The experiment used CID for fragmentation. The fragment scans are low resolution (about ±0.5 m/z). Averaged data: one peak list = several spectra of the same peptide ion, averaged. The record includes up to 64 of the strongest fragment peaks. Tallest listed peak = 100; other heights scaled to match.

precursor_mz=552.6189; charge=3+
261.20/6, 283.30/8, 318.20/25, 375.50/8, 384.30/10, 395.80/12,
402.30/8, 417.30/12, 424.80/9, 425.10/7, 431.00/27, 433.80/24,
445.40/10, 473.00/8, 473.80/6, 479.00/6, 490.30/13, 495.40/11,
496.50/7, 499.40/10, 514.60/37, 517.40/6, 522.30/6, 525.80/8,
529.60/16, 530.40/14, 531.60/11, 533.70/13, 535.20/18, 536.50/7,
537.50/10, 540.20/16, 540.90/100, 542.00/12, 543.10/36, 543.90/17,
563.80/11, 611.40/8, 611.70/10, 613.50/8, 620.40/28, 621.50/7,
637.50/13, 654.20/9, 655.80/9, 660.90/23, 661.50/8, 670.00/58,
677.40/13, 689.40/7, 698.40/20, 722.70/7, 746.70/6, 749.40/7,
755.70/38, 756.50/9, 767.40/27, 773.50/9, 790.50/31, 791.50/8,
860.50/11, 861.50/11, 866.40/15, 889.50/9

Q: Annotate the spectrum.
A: y2+ (261.20), y3+ (318.20), y4+ (417.30), y5+ (530.40), y6+ (677.40), y7+ (790.50), y7++ (395.80), y8+ (889.50), y8++ (445.40), b5+ (540.20), b6+ (654.20), b7+ (767.40), b7++ (384.30), b8+ (866.40), b8++ (433.80), b9++ (490.30), b10++ (563.80), b11++ (620.40), b12++ (670.00), b13++ (698.40), b14++ (755.70), y7-NH3+ (773.50), b5-H2O+ (522.30), b7-H2O+ (749.40), b11-H2O++ (611.40), b12-H2O++ (660.90), b13-H2O++ (689.40), y7+ isotope (791.50)

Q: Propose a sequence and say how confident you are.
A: {"EHADSNIVIM[Oxidation]LVGNK": 0.99}

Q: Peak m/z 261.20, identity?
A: The peak at m/z 261.20 is assigned to y2+, which represents the last 2 residues (NK), charge 1+.

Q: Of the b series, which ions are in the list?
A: b5, b6, b7, b8, b9, b10, b11, b12, b13 and b14.